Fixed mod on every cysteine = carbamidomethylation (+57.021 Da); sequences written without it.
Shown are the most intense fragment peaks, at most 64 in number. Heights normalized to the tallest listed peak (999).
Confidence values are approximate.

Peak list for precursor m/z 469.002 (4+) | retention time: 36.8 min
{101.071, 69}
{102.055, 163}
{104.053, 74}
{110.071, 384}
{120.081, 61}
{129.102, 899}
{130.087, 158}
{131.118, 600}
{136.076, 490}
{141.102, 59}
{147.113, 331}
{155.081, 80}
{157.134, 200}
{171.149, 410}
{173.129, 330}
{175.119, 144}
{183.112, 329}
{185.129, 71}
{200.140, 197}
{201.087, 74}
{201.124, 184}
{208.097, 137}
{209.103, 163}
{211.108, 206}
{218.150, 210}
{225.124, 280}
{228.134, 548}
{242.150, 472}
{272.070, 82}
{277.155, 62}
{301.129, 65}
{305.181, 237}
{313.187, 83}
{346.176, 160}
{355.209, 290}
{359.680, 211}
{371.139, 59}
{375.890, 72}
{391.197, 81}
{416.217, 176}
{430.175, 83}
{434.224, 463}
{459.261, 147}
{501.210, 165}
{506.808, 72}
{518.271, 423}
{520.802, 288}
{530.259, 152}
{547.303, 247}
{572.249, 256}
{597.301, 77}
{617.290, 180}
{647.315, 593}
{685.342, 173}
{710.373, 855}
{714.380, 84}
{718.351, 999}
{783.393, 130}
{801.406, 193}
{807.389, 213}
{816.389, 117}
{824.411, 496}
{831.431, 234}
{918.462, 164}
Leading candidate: LQALKESGGASLAEYHAK [99%]
Elemental formula: C82H133N23O27 | Calculated mass: 1871.9741 Da | Intensity explained: 46% | Bond coverage: 10 of 17 | Protein: Apolipoprotein A-I (APOA1, A0ABI7YH13) | Position in protein: 251-268 | Observed mass: 1871.979 Da | Residues whose order the peaks leave open: L1-Q2, L4-A10
Peaks accounted for: 147.11 -> y1 | 218.15 -> y2 | 355.21 -> y3 | 518.27 -> y4 | 647.32 -> y5 | 718.35 -> y6 | 359.68 -> y6++ | 831.43 -> y7 | 416.22 -> y7++ | 918.46 -> y8 | 242.15 -> b2 | 313.19 -> b3 | 129.10 -> y1-H2O | 130.09 -> y1-NH3 | 200.14 -> y2-H2O | 201.12 -> y2-NH3 | 225.12 -> b2-NH3 | 430.18 -> int EYH | 501.21 -> int AEYH | 101.07 -> imm. Q | 102.06 -> imm. E | 110.07 -> imm. H | 136.08 -> imm. Y

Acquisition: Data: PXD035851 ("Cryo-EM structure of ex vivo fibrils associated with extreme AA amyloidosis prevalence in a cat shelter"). organism=Felis catus. Sample details: strain: domestic short hair; material: kidney; health: AA amyloidosis with renal failure; setting: animal shelter. Protease for the digest: trypsin. Data were collected with HCD fragmentation on Q Exactive.